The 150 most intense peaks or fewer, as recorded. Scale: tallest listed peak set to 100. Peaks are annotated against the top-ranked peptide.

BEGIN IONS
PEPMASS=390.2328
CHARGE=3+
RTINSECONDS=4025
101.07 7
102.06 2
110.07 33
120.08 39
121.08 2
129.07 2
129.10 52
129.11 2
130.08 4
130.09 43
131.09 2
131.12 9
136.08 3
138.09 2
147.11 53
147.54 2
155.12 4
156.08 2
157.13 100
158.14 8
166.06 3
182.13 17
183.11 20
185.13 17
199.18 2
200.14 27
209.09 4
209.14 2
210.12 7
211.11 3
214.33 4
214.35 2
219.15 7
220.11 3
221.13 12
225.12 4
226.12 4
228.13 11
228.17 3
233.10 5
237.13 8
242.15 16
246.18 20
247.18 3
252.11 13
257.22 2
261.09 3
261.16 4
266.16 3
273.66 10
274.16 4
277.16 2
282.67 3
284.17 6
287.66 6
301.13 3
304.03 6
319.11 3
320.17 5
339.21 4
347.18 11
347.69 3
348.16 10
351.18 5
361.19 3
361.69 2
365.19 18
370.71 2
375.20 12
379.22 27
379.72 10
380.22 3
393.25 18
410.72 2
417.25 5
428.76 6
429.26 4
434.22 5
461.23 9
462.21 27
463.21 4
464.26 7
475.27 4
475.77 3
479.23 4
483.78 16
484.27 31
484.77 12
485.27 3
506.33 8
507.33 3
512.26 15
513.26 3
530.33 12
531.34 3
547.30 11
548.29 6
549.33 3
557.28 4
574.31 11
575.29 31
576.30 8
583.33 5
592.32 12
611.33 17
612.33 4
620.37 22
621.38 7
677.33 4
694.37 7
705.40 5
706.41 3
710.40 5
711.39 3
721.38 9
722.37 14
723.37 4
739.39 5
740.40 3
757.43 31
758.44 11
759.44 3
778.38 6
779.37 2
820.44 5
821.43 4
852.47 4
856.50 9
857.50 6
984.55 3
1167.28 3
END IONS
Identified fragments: y1 +K = 147.11, y2 +V = 246.18, y3 +F = 393.25, y4 +I = 506.33, y5 +N = 620.37, y6 +H = 757.43, y6^2 = 379.22, y7 +V = 856.50, y7^2 = 428.76, y9^2 +LQ = 549.33, b2 +AL = 185.13, y1-H2O = 129.10, y1-NH3 = 130.09, y2-H2O = 228.17, y6-NH3^2 = 370.71, y8-NH3^2 = 484.27, a2 = 157.13, int. QV-CO = 200.14, int. VH-CO = 209.14, int. QV = 228.13, int. VH = 237.13, int. LQ = 242.15, int. HN = 252.11, int. IF = 261.16, int. VHN = 351.18, int. QVH = 365.19, int. NIF = 375.20, int. VHNI = 464.26, int. QVHN = 479.23, int. HNIF = 512.26, imm(Q) = 101.07, imm(H) = 110.07, imm(F) = 120.08, imm(F) iso1 = 121.08, y1-NH3 iso1 = 131.09, a2 iso1 = 158.14, y2 iso1 = 247.18, y6^2 iso1 = 379.72, y6^2 iso2 = 380.22, y7^2 iso1 = 429.26, y8-NH3^2 iso1 = 484.77, y8-NH3^2 iso2 = 485.27, y4 iso1 = 507.33, int. HNIF iso1 = 513.26, y5 iso1 = 621.38, y6 iso1 = 758.44, y6 iso2 = 759.44, y7 iso1 = 857.50
Putative peptide: ALQVHNIFVK, high
Modified residues: none; Explained intensity: 60%; Bonds covered: 9 of 9; Neutral mass: 1167.677 Da; Residues the ladder does not order: none

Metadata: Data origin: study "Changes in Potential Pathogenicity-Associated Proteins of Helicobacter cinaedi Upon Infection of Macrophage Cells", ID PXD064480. This one is from Helicobacter cinaedi CCUG 18818 = ATCC BAA-847. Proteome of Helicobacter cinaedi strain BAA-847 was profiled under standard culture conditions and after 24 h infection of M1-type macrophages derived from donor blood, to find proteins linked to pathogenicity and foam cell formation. Conditions of this sample: strain: ATCC BAA-847. The digest was prepared with trypsin. Data acquired on Q Exactive HF.